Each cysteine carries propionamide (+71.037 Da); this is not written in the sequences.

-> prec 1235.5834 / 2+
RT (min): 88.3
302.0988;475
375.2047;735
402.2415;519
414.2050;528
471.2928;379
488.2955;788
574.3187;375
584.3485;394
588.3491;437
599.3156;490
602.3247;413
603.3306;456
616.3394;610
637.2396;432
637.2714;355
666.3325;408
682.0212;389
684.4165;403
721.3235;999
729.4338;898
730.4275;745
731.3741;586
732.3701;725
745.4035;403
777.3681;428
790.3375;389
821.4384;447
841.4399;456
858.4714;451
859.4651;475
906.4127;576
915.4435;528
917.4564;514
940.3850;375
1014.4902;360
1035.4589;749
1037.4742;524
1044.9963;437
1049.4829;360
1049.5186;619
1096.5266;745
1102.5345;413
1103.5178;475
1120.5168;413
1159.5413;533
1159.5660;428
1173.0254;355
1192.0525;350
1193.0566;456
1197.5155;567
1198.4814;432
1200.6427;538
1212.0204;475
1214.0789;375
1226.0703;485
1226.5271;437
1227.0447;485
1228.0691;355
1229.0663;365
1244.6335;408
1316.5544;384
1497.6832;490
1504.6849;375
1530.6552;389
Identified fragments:
- y7+, 906.4127
- y8+ +E, 1035.4589
- y9+ +Y, 1198.4814
- b3+ +IFN, 375.2047
- b4+ +I, 488.2955
- b5+ +Q, 616.3394
- b6+ +L, 729.4338
- b7+ +E, 858.4714
- b9+ +DE, 1102.5345
- b10+ +G, 1159.5660
- b5-NH3+, 599.3156
- b7-NH3+, 841.4399
- a5+, 588.3491
- precursor-NH3++, 1227.0447
- internal DEG, 302.0988
Potential peptides:
1. IFNIQLEDEGIYECEAENIR[Deamidated] (confidence 30%)
2. IFNIQLEDEGIYECEAENIR isolated at M+1 (confidence 30%)
Observed mass: 2469.152 Da

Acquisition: organism=Homo sapiens. Conditions of this sample: material: cerebral cortex; clinical group: Alzheimer disease; extract: sarkosyl-insoluble fraction. Cleaved with trypsin. Acquisition was done on timsTOF Pro.